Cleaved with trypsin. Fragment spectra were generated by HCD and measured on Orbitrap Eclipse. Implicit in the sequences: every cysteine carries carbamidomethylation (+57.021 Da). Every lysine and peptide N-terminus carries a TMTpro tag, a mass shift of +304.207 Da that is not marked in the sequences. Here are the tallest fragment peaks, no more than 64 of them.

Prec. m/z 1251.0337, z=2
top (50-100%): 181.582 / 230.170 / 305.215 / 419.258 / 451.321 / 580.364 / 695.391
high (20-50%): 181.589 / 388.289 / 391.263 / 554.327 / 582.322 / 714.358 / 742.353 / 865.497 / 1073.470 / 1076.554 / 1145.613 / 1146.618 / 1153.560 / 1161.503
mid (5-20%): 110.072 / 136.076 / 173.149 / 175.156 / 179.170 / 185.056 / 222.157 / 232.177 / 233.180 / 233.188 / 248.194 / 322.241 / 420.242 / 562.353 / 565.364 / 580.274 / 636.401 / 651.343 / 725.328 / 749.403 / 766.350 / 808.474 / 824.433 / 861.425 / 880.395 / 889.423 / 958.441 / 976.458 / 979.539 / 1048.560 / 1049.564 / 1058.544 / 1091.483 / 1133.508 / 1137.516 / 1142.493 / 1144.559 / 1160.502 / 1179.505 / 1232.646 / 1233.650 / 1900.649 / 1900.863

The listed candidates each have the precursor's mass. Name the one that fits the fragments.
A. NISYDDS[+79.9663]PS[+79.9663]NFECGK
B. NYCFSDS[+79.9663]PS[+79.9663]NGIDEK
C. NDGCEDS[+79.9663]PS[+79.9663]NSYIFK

B

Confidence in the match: 0.95
Peak annotations:
y1 451.321
y2 580.364
y3 695.391
y4 808.474
y5 865.497
y6 979.539
b1 419.258
b2 582.322
b3 742.353
b4 889.423
b5 976.458
b6 1091.483
y2-H2O 562.353
y7-H3PO4 1048.560
y8-H3PO4 1145.613
b3-NH3 725.328
b5-H2O 958.441
b6-H2O 1073.470
b7-H3PO4 1160.502
a1 391.263
a2 554.327
a3 714.358
a4 861.425
immonium Y 136.076
intact tag 305.215
y7-H3PO4 isotope 1049.564
y8-H3PO4 isotope 1146.618
b7-H3PO4 isotope 1161.503